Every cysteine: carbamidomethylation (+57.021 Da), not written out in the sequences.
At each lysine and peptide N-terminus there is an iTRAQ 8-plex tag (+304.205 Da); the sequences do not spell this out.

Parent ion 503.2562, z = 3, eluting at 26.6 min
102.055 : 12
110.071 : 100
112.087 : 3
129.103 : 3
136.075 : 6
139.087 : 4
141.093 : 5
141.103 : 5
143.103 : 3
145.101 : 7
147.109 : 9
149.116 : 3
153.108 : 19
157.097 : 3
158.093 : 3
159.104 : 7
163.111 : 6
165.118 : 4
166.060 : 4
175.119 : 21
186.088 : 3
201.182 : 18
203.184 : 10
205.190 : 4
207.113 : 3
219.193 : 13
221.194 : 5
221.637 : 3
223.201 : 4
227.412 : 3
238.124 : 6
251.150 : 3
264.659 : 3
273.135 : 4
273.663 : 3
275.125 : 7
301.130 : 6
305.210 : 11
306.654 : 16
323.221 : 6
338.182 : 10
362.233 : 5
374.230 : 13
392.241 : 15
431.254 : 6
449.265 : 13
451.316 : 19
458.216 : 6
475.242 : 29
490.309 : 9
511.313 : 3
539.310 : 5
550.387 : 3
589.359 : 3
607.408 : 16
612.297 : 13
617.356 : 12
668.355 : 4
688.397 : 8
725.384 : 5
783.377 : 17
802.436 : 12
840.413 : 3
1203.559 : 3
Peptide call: SFEDIHHYR - 99%
Chemical formula: C61[13C]7H98N19[15N]O19
Precursor error: -3.6 ppm
Intensity explained: 52%
Source protein: KRAS proto-onco, GTPase (KRAS, A0A8C2SJX5)
Protein positions: 291-299
Precursor neutral mass: 1506.747 Da
Order taken from the database: none
Fragment matches: 110.07 = imm(H) | 475.24 = y3 | 175.12 = y1 | 783.38 = b4 | 306.65 = y4++ | 392.24 = b1 | 612.30 = y4 | 102.06 = imm(E) | 305.21 = tag ion | 338.18 = y2 | 275.13 = HH internal | 458.22 = y3-NH3 | 136.08 = imm(Y) | 301.13 = HY internal | 238.12 = y3++ | 539.31 = b2 | 725.38 = y5 | 668.36 = b3 | 273.14 = HY-CO internal | 251.15 = IH internal | 158.09 = y1-NH3 | 840.41 = y6 | 511.31 = a2 | 112.09 = imm(R-NH3)
Likely interfering peptide: GSPAANVGVK (3+), giving 449.27 = b2 | 451.32 = y1 | 550.39 = y2 | 607.41 = y3 | 617.36 = b4 | 688.40 = b5 | 802.44 = b6

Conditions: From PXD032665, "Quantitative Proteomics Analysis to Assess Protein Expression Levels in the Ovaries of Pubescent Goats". Source organism: Capra hircus. Sample details: strain: Anhui white goat; material: ovary; itraq mix: prepubertal and pubertal ovaries. Digestion of the proteins employed trypsin. Analysis was carried out on Q Exactive HF.